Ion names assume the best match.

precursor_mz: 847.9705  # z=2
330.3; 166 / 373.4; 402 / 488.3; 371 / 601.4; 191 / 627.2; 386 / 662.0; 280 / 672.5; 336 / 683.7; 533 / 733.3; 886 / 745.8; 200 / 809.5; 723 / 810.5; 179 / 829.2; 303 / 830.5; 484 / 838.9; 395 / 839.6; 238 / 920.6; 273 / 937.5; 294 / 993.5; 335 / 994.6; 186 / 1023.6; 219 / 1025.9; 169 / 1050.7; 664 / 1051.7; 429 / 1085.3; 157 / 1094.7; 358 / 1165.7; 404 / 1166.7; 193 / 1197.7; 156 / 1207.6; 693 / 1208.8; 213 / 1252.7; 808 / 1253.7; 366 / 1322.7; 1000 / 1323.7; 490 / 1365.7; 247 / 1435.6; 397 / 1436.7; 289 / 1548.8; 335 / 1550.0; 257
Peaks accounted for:
  373.4 y3
  488.3 y4
  601.4 y5
  672.5 y6
  809.5 y7
  937.5 y8
  1050.7 y9
  1165.7 y10
  1252.7 y11
  1365.7 y12
  683.7 y12^2
  733.3 y13^2
  330.3 b3
  1023.6 b9
  1094.7 b10
  1207.6 b11
  1322.7 b12
  662.0 b12^2
  1548.8 b14
  920.6 y8-17
  627.2 y11^2 or b6-18
  838.9 precursor-18^2
  810.5 y7+i
  1051.7 y9+i
  1166.7 y10+i
  1208.8 b11+i
  1253.7 y11+i
  1323.7 b12+i
Proposed peptide: TEVLSDLQHAIDILK 99%
Mods: none
Monoisotopic mass: 1693.9251 Da
From protein: E3 ubiquitin-protein ligase BRE1 (BRE1, Q07457)
Species: Saccharomyces cerevisiae
Neutral mass: 1693.926 Da

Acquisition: The sample analysed here came from Saccharomyces cerevisiae. Protease for the digest: trypsin. The instrument used was LTQ Orbitrap. Fragments were measured at unit resolution, so match them within 0.5 m/z.